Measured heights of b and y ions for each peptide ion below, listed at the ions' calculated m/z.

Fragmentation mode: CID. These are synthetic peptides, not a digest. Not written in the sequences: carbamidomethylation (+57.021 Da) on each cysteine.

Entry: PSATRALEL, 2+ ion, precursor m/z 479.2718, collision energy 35
185.092 9 b2
256.129 2 b3
261.145 4 y2
292.661 1 b6(2+)
349.203 8 b7(2+)
357.177 2 b4
413.725 100 b8(2+)
445.266 1 y4
513.278 6 b5
584.315 6 b6
601.367 5 y5
697.399 32 b7
702.414 10 y6
773.452 29 y7
826.442 17 b8
860.484 25 y8

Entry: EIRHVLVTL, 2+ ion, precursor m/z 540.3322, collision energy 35
233.150 38 y2
318.185 5 b5(2+)
332.218 8 y3
374.727 36 b6(2+)
399.235 5 b3
424.261 88 b7(2+)
445.302 4 y4
474.785 100 b8(2+)
635.362 22 b5
681.429 2 y6
748.446 38 b6
837.531 3 y7
847.515 64 b7
948.562 1 b8

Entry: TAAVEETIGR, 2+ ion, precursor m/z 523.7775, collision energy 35
173.092 20 b2
175.119 6 y1
232.140 16 y2
244.129 36 b3
343.198 27 b4
345.224 13 y3
352.682 2 y6(2+)
402.217 2 y7(2+)
437.735 15 y8(2+)
446.272 20 y4
472.240 13 b5
473.254 6 y9(2+)
575.315 32 y5
601.283 8 b6
702.330 5 b7
704.357 100 y6
803.426 36 y7
815.415 5 b8
872.436 4 b9
874.463 53 y8

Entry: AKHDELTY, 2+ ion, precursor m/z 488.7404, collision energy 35
182.081 35 y1
200.139 9 b2
283.129 40 y2
337.198 3 b3
347.680 4 b6(2+)
389.174 63 y6(2+)
396.213 4 y3
398.203 100 b7(2+)
452.225 18 b4
453.222 7 y7(2+)
525.255 4 y4
581.268 11 b5
694.352 48 b6
777.341 26 y6
795.400 48 b7

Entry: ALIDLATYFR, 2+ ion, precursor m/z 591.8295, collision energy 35
175.119 2 y1
185.128 12 b2
298.213 12 b3
322.187 27 y2
385.713 2 y6(2+)
413.239 33 b4
485.251 44 y3
499.769 46 y8(2+)
526.324 48 b5
556.311 7 y9(2+)
586.298 37 y4
597.361 2 b6
657.336 100 y5
698.408 23 b7
770.420 28 y6
861.472 14 b8
885.446 69 y7
998.531 51 y8
1008.540 7 b9

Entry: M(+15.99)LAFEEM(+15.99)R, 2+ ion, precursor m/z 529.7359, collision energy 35
175.119 7 y1
261.127 55 b2
290.623 2 y4(2+)
322.154 10 y2
332.164 56 b3
364.158 3 y5(2+)
399.676 5 y6(2+)
451.197 24 y3
456.218 5 y7(2+)
479.232 18 b4
580.240 35 y4
608.275 7 b5
727.308 100 y5
737.317 9 b6
798.345 91 y6
884.353 4 b7
911.429 6 y7

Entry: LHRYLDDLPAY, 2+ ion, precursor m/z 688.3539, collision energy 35
251.150 6 b2
253.118 5 y2
350.171 43 y3
407.251 2 b3
457.230 4 b7(2+)
463.255 12 y4
513.772 11 b8(2+)
562.298 30 b9(2+)
563.282 3 y9(2+)
570.315 2 b4
578.282 4 y5
597.817 80 b10(2+)
631.812 22 y10(2+)
798.426 11 b6
913.453 25 b7
969.456 2 y8
1026.537 100 b8
1123.589 2 b9
1125.557 15 y9
1194.627 2 b10

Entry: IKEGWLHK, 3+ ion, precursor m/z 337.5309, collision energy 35
147.113 10 y1
186.118 1 b3(2+)
199.132 4 y3(2+)
214.629 3 b4(2+)
242.186 9 b2
284.172 15 y2
292.171 3 y4(2+)
307.668 18 b5(2+)
320.682 15 y5(2+)
364.211 3 b6(2+)
371.229 4 b3
385.203 30 y6(2+)
397.256 22 y3
428.250 1 b4
432.740 19 b7(2+)
449.251 100 y7(2+)
614.330 3 b5
640.357 1 y5

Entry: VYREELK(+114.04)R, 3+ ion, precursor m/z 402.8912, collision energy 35
175.119 5 y1
209.132 1 y2(2+)
263.139 5 b2
265.674 5 y3(2+)
274.645 1 b4(2+)
330.195 2 y4(2+)
339.166 6 b5(2+)
394.717 2 y5(2+)
395.708 4 b6(2+)
417.257 21 y2
419.240 1 b3
472.767 66 y6(2+)
516.777 5 b7(2+)
530.341 10 y3
548.283 4 b4
554.299 100 y7(2+)
659.383 1 y4
677.325 6 b5
790.409 1 b6

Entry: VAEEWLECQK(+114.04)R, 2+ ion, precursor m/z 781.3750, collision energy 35
300.155 5 b3
417.257 13 y2
417.698 1 y5(2+)
429.198 11 b4
474.240 2 y6(2+)
545.315 17 y3
567.280 9 y7(2+)
615.277 15 b5
631.801 12 y8(2+)
694.319 1 b10(2+)
696.322 30 y9(2+)
705.346 64 y4
728.361 24 b6
731.841 10 y10(2+)
834.389 100 y5
857.404 13 b7
947.473 67 y6
1017.435 6 b8
1133.552 35 y7
1145.493 6 b9
1262.595 8 y8
1387.631 14 b10
1391.637 2 y9

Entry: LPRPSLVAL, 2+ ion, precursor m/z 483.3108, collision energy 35
203.139 20 y2
302.207 2 y3
367.245 3 b3
382.245 18 b7(2+)
417.763 100 b8(2+)
426.769 2 y8(2+)
599.376 3 y6
664.414 10 b6
763.482 56 b7
834.520 21 b8

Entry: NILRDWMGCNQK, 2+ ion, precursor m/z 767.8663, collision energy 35
228.134 4 b2
275.171 4 y2
341.218 4 b3
369.157 4 y6(2+)
389.214 12 y3
462.197 2 y7(2+)
493.747 5 b8(2+)
497.319 20 b4
519.710 4 y8(2+)
549.245 14 y4
573.763 5 b9(2+)
597.761 7 y9(2+)
606.266 50 y5
612.346 80 b5
630.784 18 b10(2+)
654.303 32 y10(2+)
694.814 25 b11(2+)
710.845 16 y11(2+)
737.307 52 y6
798.426 38 b6
923.386 64 y7
929.466 100 b7
986.488 30 b8
1038.413 23 y8
1146.518 34 b9
1194.514 7 y9
1260.561 32 b10
1307.598 12 y10
1388.620 29 b11